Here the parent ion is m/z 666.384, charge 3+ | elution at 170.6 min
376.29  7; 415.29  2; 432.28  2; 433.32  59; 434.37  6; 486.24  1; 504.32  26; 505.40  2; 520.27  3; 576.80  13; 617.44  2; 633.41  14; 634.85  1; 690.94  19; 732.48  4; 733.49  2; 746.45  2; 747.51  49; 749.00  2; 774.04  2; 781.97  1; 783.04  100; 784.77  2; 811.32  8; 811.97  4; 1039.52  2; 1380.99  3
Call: (tmt)-IEYFQEILDIAGK(tmt) - 99%
Modifications: a TMT 6/10/11-plex tag on the N-terminus and a TMT 6/10/11-plex tag on K13 | Theoretical neutral mass: 1996.1287 Da | Bonds covered: 7 of 12 | Source protein: F/Y-rich N-terminus family protein (PAPYR_6236, A0ABQ8UIT3) | Location: 54-66
Fragment assignments:
376.29  7 y1+; 415.29  2 y2-H2O+; 432.28  2 unassigned; 433.32  59 y2+; 434.37  6 y2+ 13C; 486.24  1 unassigned; 504.32  26 y3+; 505.40  2 y3+ 13C; 520.27  3 b6++; 576.80  13 b7++; 617.44  2 y4+; 633.41  14 b8++; 634.85  1 unassigned; 690.94  19 b9++; 732.48  4 y5+; 733.49  2 unassigned; 746.45  2 unassigned; 747.51  49 b10++; 749.00  2 unassigned; 774.04  2 unassigned; 781.97  1 unassigned; 783.04  100 b11++; 784.77  2 unassigned; 811.32  8 b12++; 811.97  4 unassigned; 1039.52  2 b6+; 1380.99  3 unassigned

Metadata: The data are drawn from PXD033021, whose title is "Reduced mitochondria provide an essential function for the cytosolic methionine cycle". The material is from Paratrimastix pyriformis. Experimental condition: material: cells; tmt channels: differential centrifugation subcellular fractions (LOPIT). Protein cleavage by trypsin. MS instrument: Orbitrap Fusion | fragmentation: CID. Low-resolution MS/MS; allow 0.5 m/z on fragment masses.